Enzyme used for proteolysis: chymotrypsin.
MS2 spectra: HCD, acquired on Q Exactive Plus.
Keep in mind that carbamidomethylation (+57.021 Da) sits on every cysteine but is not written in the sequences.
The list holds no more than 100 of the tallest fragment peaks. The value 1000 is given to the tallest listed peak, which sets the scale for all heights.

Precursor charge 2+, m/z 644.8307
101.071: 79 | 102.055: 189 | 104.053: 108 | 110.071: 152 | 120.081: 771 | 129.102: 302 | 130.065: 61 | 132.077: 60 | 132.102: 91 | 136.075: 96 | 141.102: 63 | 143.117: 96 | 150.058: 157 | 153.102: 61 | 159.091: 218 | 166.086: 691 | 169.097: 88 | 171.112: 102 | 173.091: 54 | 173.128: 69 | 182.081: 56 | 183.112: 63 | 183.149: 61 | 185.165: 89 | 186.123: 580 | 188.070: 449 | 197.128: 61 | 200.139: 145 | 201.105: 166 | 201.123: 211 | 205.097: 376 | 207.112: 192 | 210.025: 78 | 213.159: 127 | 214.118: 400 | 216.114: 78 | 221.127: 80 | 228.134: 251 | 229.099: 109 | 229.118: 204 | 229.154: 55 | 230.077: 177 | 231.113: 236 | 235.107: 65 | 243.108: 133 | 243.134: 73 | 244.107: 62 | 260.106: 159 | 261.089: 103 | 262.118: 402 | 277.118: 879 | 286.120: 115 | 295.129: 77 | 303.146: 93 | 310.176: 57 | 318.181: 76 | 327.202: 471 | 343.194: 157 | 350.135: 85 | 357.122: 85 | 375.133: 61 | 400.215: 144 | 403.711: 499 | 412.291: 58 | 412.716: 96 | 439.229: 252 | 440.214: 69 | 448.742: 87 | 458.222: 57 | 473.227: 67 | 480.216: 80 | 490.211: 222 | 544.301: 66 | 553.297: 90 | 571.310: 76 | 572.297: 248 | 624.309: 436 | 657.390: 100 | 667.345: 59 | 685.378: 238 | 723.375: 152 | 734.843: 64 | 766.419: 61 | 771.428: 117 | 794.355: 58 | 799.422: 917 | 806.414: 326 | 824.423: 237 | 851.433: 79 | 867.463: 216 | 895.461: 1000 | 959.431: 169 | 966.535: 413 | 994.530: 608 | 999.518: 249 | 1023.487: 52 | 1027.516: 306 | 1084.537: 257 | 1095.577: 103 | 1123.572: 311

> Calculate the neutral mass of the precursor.
From (m/z − 1.00728) × 2 we get 1287.647 Da.

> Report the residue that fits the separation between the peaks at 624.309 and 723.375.
The match is valine (V): gap 99.066, residue mass 99.068.

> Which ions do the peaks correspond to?
* 166.086 = y1 +F
* 295.129 = y2 +E
* 624.309 = b6
* 723.375 = b7 +V
* 824.423 = b8 +T
* 412.716 = b8²⁺
* 895.461 = b9 +A
* 994.530 = b10 +V
* 1123.572 = b11 +E
* 277.118 = y2-H2O
* 806.414 = b8-H2O
* 403.711 = b8-H2O²⁺
* 439.229 = b9-H2O²⁺
* 867.463 = a9
* 966.535 = a10
* 1095.577 = a11
* 101.071 = imm Q
* 102.055 = imm E
* 120.081 = imm F

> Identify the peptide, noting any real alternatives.
[-17.0265]-QRLGADVTAVEF
Estimated confidence: 0.99

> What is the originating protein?
Dihydrolipoyl dehydrogenase, mitochondrial (DLD, P09622), residues 233 to 244.

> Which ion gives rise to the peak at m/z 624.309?
m/z 624.309 is labelled b6, which refers to the first 6 residues (QRLGAD), charge 1+.

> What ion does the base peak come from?
The peak at m/z 895.461 is assigned to b9, which represents the first 9 residues (QRLGADVTA), charge 1+.

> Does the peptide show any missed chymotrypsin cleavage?
The missed-cleavage count is 1, with no cut after L3.